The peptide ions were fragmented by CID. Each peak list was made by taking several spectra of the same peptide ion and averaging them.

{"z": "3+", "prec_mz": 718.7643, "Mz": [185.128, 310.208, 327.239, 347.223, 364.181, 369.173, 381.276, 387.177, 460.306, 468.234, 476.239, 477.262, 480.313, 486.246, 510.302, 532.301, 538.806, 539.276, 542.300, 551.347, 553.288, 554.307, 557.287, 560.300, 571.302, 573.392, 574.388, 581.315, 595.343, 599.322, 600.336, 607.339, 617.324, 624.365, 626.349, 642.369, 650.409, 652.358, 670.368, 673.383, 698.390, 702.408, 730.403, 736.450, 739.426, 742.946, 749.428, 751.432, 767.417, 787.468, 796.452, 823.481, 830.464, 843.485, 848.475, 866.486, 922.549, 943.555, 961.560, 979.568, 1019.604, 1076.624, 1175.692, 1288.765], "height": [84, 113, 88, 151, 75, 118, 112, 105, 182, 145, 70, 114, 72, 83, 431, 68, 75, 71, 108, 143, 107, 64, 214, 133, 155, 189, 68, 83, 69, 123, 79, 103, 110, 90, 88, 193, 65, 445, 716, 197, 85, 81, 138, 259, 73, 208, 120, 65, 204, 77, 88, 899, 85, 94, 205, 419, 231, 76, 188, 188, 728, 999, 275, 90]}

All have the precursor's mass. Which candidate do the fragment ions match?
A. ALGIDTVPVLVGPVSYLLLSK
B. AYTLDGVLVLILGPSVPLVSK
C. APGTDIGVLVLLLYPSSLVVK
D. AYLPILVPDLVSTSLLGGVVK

Answer: A

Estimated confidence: 99%
Fragment annotation: 185.13 is b2, 310.21 is int(PVL), 347.22 is y3, 364.18 is int(SYL), 387.18 is int(GIDT), 460.31 is y4, 477.26 is int(SYLL), 510.30 is y9²⁺, 538.81 is y10²⁺, 553.29 is b6-H2O, 560.30 is int(PVSYL), 571.30 is b6, 573.39 is y5, 574.39 is y5 13C, 642.37 is a7, 652.36 is b7-H2O, 670.37 is b7, 673.38 is int(PVSYLL), 736.45 is y6, 739.43 is a8, 742.95 is y14²⁺, 767.42 is b8, 823.48 is y7, 848.48 is b9-H2O, 866.49 is b9, 922.55 is y8, 961.56 is b10-H2O, 979.57 is b10, 1019.60 is y9, 1076.62 is y10, 1175.69 is y11, 1288.77 is y12